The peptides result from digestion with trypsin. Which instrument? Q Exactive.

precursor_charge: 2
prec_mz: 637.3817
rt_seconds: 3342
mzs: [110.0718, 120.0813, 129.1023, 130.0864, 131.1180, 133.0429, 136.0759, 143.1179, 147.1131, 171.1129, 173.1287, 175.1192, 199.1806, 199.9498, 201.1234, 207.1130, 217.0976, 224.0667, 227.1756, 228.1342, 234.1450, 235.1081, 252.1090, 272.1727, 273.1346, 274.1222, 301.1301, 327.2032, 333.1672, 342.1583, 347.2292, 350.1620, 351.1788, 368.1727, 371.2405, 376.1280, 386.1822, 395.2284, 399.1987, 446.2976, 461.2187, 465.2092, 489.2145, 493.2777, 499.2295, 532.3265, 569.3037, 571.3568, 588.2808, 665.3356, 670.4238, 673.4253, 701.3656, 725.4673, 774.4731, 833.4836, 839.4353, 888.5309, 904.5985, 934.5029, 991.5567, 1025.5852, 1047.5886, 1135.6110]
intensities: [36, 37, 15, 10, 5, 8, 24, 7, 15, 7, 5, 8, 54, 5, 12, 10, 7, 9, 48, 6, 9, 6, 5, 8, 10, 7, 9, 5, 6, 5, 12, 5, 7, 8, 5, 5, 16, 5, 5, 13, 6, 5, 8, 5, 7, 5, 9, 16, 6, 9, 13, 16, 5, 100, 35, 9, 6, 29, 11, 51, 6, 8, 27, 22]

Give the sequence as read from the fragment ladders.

The precursor m/z of 637.3817 at charge 2+ translates to a neutral mass of 1272.749 Da.

Reading the y ions from the C-terminus, with water plus a proton (19.018) as the start:
y1 147.1131: +128.0953 = K
y2 234.1450: +87.0319 = S
y3 347.2292: +113.0842 = L/I
y4 446.2976: +99.0684 = V
y ion 673.4253: +227.1277 = a gap, perhaps A + R, or L/I + N, or Q + V
y ion 774.4731: +101.0478 = T
y ion 934.5029: +160.0298 = C(+57.02)
y ion 1047.5886: +113.0857 = L/I
What is left from the last y ion to MH+: 226.17 = maybe L/I + L/I

These singly charged ions give only part of the sequence: <226.17>LC[Carbamidomethyl]T<227.1277>VLSK. L is written for L/I.

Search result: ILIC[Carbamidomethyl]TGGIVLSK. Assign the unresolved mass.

IL weighs 226.168, for the gap of 226.17.
GGI weighs 227.127, for the gap of 227.1277.
Calculated mass 1272.748 Da; observed 1272.749 Da.

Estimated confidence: secure
Peak labels: y1-H2O = 129.1023, y1-NH3 = 130.0864, imm C(cam) = 133.0429, y1 = 147.1131, a2 = 199.1806, b2 = 227.1756, internal GGI = 228.1342, y2 = 234.1450, internal GGIV = 327.2032, y3 = 347.2292, internal C[Carbamidomethyl]TGG = 376.1280, y4 = 446.2976, y7 = 673.4253, y8 = 774.4731, y9 = 934.5029, y10 = 1047.5886